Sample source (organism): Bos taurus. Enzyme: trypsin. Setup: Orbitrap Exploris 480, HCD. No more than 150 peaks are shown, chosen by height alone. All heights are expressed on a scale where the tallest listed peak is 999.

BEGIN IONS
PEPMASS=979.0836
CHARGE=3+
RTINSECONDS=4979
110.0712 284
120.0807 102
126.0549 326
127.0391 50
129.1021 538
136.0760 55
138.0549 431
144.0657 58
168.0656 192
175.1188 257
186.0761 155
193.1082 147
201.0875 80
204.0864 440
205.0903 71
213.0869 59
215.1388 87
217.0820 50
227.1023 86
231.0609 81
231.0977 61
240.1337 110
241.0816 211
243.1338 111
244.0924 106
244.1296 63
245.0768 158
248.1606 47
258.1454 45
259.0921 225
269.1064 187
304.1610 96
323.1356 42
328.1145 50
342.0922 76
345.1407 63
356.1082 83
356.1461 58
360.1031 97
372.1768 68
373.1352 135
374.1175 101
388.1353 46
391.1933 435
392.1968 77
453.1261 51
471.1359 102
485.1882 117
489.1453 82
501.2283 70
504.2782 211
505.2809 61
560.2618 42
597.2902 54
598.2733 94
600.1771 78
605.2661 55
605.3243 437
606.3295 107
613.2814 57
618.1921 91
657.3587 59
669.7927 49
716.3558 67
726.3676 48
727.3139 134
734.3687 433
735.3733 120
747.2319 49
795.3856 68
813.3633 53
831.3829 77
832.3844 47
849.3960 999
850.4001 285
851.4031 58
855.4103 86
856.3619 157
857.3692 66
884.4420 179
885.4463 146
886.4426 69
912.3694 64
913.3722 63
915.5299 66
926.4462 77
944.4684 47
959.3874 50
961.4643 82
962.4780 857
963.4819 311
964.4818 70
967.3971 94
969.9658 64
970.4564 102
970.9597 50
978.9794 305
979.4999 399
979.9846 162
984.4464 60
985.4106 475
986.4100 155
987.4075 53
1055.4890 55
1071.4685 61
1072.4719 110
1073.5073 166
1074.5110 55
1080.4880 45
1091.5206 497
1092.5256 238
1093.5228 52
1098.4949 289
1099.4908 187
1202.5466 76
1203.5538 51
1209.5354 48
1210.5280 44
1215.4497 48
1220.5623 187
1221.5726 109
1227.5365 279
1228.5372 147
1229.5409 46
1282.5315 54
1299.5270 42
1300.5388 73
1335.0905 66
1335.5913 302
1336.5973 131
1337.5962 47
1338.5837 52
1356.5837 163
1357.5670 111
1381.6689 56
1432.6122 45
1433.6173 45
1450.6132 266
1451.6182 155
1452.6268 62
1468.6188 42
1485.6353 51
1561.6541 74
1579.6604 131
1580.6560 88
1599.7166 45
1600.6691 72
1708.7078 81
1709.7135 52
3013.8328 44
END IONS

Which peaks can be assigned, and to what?
y7 = 849.3960 | y8 = 962.4780 | y9 = 1091.5206 | b9 = 985.4106 | y5 = 605.3243 | y3 = 391.1933 | y6 = 734.3687 | y8 M+1 = 963.4819 | y11 = 1335.5913 | b10 = 1098.4949 | y7 M+1 = 850.4001 | b11 = 1227.5365 | y12 = 1450.6132 | y1 = 175.1188 | y9 M+1 = 1092.5256 | int EE = 259.0921 | y4 = 504.2782 | int EE-H2O = 241.0816 | b10 M+1 = 1099.4908 | y10 = 1220.5623 | y9-H2O = 1073.5073 | b12 = 1356.5837 | int ED = 245.0768 | b8 = 856.3619 | y12 M+1 = 1451.6182 | b9 M+1 = 986.4100 | b11 M+1 = 1228.5372 | b4 = 373.1352 | int PEEELE = 727.3139 | y13 = 1579.6604 | y11 M+1 = 1336.5973 | y6 M+1 = 735.3733 | int PEEE = 485.1882 | int EL = 243.1338 | int EK-H2O = 240.1337 | y10 M+1 = 1221.5726 | y5 M+1 = 606.3295 | b3 = 244.0924 | int EED = 374.1175 | int EDD = 360.1031 | y2 = 304.1610 | int PEEEL = 598.2733 | b9-H2O = 967.3971 | y13 M+1 = 1580.6560 | int TL = 215.1388 | int PE = 227.1023 | int EED-H2O = 356.1082 | int EEDD = 489.1453 | y14 = 1708.7078 | int DD = 231.0609 | int AE = 201.0875 | y3 M+1 = 392.1968 | y7-H2O = 831.3829 | y10-H2O = 1202.5466 | int EDD-H2O = 342.0922 | y13-H2O = 1561.6541 | b5 = 501.2283 | y8 M+2 = 964.4818 | int EEL = 372.1768 | y6-H2O = 716.3558 | b8 M+1 = 857.3692 | y4-NH3^2+ = 244.1296 | a4 = 345.1407 | y12 M+2 = 1452.6268 | int ET = 231.0977 | y4 M+1 = 505.2809 | int ET-H2O = 213.0869 | y7 M+2 = 851.4031 | int PEE = 356.1461 | y9-H2O M+1 = 1074.5110 | b11-H2O^2+ = 605.2661 | b9 M+2 = 987.4075 | y14 M+1 = 1709.7135 | y9 M+2 = 1093.5228 | y10-H2O M+1 = 1203.5538 | int SE = 217.0820 | b12-H2O^2+ = 669.7927 | b11-H2O = 1209.5354 | y11 M+2 = 1337.5962 | y8-H2O = 944.4684 | y7-H2O M+1 = 832.3844 | int EEE = 388.1353 | b11 M+2 = 1229.5409 | int EK = 258.1454 | b10-H2O = 1080.4880 | y12-H2O M+1 = 1433.6173 | y12-H2O = 1432.6122

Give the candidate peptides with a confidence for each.
GDAEKPEEELEEEDDEELDETLSER
Probability correct: 99%